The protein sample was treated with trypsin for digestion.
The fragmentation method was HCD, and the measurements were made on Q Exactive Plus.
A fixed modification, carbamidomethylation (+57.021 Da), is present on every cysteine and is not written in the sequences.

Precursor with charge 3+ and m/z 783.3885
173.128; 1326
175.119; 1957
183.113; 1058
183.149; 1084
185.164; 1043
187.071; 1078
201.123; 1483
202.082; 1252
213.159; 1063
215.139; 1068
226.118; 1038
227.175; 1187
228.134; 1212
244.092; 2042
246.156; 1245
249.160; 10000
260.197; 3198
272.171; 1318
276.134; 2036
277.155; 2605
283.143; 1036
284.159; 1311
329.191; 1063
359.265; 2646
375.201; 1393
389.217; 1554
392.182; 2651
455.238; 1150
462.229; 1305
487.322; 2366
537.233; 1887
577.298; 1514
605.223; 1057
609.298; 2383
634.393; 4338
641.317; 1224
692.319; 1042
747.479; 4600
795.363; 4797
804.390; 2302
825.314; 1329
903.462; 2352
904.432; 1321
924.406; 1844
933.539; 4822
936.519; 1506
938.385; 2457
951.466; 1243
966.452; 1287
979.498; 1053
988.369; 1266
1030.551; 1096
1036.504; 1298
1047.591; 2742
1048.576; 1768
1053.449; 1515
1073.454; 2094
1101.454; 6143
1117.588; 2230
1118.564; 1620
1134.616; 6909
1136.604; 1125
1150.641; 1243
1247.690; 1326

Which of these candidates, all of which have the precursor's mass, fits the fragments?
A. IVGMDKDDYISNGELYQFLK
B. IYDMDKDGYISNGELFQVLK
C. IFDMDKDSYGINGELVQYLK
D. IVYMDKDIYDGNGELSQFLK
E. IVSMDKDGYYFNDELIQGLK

B. Matched fragment ions of the b and y series: 2 for A, 14 for B, 1 for C, 2 for D and 2 for E.

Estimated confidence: very strong
Matched peaks: int(IS-CO) 173.128, int(IS-H2O) 183.113, int(VL-CO) 185.164, int(GE) 187.071, int(IS) 201.123, int(SN) 202.082, int(VL) 213.159, int(QV) 228.134, a2 249.160, y2 260.197, int(FQ) 276.134, b2 277.155, y3 359.265, int(FQV) 375.201, int(LFQ) 389.217, b3 392.182, y4 487.322, y5 634.393, y6 747.479, y8 933.539, b8 938.385, y9-NH3 1030.551, y18²⁺ 1036.504, y9 1047.591, a9 1073.454, b9 1101.454, y10-NH3 1117.588, y10 1134.616, y11 1247.690